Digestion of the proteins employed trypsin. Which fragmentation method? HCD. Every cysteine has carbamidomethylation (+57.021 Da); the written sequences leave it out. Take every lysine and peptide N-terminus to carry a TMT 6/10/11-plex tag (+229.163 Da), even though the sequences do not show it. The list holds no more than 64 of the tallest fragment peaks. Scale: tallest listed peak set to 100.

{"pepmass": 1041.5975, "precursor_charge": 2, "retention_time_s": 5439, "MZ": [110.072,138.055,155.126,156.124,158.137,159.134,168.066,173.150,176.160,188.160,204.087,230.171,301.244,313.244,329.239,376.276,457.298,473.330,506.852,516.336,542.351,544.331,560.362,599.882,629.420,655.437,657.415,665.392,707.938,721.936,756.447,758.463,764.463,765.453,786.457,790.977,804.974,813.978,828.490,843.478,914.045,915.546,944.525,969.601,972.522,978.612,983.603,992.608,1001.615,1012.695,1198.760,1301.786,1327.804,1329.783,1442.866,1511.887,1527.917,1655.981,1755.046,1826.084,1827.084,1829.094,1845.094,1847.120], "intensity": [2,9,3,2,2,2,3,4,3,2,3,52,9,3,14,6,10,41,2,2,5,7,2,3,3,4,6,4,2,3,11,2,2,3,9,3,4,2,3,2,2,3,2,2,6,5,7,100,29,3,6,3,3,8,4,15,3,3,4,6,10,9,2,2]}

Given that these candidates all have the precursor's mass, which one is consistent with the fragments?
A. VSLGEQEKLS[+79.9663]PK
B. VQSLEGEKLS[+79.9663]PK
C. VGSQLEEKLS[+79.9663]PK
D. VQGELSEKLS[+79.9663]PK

VQSLEGEKLS[+79.9663]PK, labeled B. Matching b and y ions: 9 for A, 13 for B, 9 for C and 11 for D.

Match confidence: 0.99
Matched peaks:
| m/z | ion |
|---|---|
| 376.276 | y1 |
| 473.330 | y2 |
| 329.239 | b1 |
| 457.298 | b2 |
| 544.331 | b3 |
| 657.415 | b4 |
| 786.457 | b5 |
| 843.478 | b6 |
| 972.522 | b7 |
| 1329.783 | b8 |
| 665.392 | b8(2+) |
| 1442.866 | b9 |
| 721.936 | b9(2+) |
| 542.351 | y3-H3PO4 |
| 655.437 | y4-H3PO4 |
| 1012.695 | y5-H3PO4 |
| 1198.760 | y7-H3PO4 |
| 599.882 | y7-H3PO4(2+) |
| 1327.804 | y8-H3PO4 |
| 1527.917 | y10-H3PO4 |
| 764.463 | y10-H3PO4(2+) |
| 1655.981 | y11-H3PO4 |
| 828.490 | y11-H3PO4(2+) |
| 1511.887 | b10-H3PO4 |
| 756.447 | b10-H3PO4(2+) |
| 804.974 | b11-H3PO4(2+) |
| 301.244 | a1 |
| 516.336 | a3 |
| 629.420 | a4 |
| 758.463 | a5 |
| 944.525 | a7 |
| 1301.786 | a8 |
| 992.608 | p-H3PO4(2+) |
| 230.171 | intact tag |